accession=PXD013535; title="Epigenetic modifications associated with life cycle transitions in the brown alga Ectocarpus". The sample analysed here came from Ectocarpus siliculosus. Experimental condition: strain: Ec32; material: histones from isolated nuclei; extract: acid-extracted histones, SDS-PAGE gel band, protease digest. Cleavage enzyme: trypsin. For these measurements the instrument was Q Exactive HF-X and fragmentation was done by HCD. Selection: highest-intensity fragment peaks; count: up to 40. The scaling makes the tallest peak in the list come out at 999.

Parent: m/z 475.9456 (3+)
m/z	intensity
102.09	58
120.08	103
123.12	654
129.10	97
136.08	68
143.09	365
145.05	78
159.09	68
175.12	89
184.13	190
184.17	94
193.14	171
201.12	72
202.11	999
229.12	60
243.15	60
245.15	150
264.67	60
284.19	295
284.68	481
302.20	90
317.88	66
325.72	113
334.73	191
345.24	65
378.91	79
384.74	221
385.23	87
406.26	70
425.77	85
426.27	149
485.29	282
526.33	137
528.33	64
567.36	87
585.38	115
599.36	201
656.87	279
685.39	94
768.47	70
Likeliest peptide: IDALRPLVNSTAR
Reliability: very likely
PTMs: none | Calculated mass: 1424.8100 Da | Error: +3.5 ppm | Intensity explained: 10% | Bonds covered: 3 of 12 | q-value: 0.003 | Protein match: RpsO (Esi_0206_0030, D8LI83) | Residues: 45-57 | Taxon: Ectocarpus siliculosus | Residues the ladder does not order: A3-A12
Assigned peaks:
mz,ion
175.12,y1
599.36,y11 2+
656.87,y12 2+
229.12,b2
201.12,a2